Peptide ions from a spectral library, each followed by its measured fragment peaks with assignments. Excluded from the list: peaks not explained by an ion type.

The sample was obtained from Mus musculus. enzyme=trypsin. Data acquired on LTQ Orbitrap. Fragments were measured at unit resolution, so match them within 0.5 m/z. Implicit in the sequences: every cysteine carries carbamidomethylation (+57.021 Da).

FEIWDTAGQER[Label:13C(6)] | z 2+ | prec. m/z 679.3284
-----
(249.23) 123 = a2
(277.01) 389 = b2
(310.15) 114 = y2
(390.20) 141 = b3
(438.39) 125 = y3
(495.23) 491 = y4
(541.27) 272 = y9 2+
(566.32) 282 = y5
(576.28) 240 = b4
(667.45) 358 = y6
(670.33) 231 = precursor-H2O 2+
(774.43) 75 = b6-H2O
(782.40) 692 = y7
(792.29) 160 = b6
(863.14) 206 = b7
(950.31) 109 = y8-H2O
(968.36) 1000 = y8
(1081.48) 614 = y9
(1177.53) 57 = b10
-----
Certainty: 0.99

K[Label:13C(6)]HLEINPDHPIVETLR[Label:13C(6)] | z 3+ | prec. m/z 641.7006
-----
(417.40) 66 = y7 2+
(485.86) 23 = y8 2+
(507.23) 90 = y4-NH3
(508.03) 26 = y4-NH3 iso1
(545.86) 47 = b9 2+
(597.20) 1000 = y15 3+
(623.47) 64 = y5
(624.50) 16 = y5 iso1
(705.64) 53 = y12 2+
(769.76) 38 = y13 2+
(826.73) 198 = y14 2+
(833.56) 129 = y7
(834.49) 30 = y7 iso1
(895.25) 107 = y15 2+
(1090.47) 32 = b9
-----
Certainty: 0.99